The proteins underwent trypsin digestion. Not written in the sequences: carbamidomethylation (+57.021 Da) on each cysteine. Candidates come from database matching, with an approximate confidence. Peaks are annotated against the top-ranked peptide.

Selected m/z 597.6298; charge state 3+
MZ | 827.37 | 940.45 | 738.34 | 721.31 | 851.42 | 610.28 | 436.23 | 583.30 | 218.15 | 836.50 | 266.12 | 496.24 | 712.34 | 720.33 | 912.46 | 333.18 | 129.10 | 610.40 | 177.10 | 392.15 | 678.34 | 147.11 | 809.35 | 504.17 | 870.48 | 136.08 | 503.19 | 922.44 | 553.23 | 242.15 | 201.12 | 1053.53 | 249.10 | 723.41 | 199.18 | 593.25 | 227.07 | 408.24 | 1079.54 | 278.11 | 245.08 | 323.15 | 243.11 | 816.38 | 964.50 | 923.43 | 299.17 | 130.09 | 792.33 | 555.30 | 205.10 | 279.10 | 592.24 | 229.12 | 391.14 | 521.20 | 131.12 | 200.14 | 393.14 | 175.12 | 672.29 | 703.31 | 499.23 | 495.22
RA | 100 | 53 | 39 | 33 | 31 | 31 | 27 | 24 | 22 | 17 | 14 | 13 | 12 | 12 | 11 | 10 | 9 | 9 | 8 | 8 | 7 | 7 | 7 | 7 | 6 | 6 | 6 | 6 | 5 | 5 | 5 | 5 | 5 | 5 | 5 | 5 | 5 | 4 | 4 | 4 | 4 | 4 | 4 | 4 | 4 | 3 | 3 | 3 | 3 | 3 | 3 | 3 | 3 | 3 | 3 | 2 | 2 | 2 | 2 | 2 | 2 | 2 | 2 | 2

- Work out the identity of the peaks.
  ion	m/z
y1-H2O+	129.10
y1-NH3+	130.09
Imm-Y	136.08
y1+	147.11
y2-H2O+	200.14
y2-NH3+	201.12
y2+	218.15
ED-H2O internal	227.07
DL internal	229.12
LQ internal	242.15
QN internal	243.11
ED internal	245.08
b2-NH3+	249.10
b2+	266.12
NY internal	278.11
YD internal	279.10
QGL internal	299.17
b3+	323.15
y3+	333.18
FED internal	392.15
NYD internal	393.14
a4+	408.24
b4+	436.23
y4+	496.24
QNYD internal	521.20
a5+	555.30
b5+	583.30
y5-NH3+	593.25
y5+	610.28
b6+	712.34
y6-H2O+	720.33
y6-NH3+	721.31
y6+	738.34
b7-H2O+	809.35
b7+	827.37
y7+	851.42
a8+	912.46
b8-H2O+	922.44
b8-NH3+	923.43
b8+	940.45
y8+	964.50
b9+	1053.53
y9+	1079.54

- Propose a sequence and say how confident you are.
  {"HQGLFEDLLQNYDAK": "very strong"}

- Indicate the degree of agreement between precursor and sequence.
  Theoretical m/z = 597.6284, thus error = +2.3 ppm.